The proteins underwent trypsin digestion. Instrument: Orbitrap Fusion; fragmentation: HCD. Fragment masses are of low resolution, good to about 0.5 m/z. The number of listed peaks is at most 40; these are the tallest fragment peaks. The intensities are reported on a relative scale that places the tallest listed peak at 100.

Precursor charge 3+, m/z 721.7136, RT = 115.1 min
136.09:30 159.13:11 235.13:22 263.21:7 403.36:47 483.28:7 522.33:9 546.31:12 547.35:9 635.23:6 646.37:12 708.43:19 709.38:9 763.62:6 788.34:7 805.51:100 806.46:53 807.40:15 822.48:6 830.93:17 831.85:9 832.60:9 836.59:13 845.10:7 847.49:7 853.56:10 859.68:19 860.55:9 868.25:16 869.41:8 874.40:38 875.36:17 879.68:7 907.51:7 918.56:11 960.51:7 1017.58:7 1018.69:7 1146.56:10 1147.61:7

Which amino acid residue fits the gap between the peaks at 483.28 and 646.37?
A residue mass of 163.06, that of tyrosine (Y), matches the observed gap of 163.09.

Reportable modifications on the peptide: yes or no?
No, nothing to report.

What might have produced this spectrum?
VAAQLYWQGEVIPGEISFR, probability 99%

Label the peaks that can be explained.
136.09 is imm. Y, 159.13 is imm. W, 403.36 is y7++, 483.28 is b5, 522.33 is y4, 646.37 is b6, 708.43 is y6, 709.38 is y6 13C, 788.34 is y7-NH3, 805.51 is y7, 806.46 is y7 13C, 832.60 is b7 or y14-NH3++, 918.56 is y8, 960.51 is b8, 1146.56 is b10 or y10

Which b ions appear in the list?
b5, b6 and b8.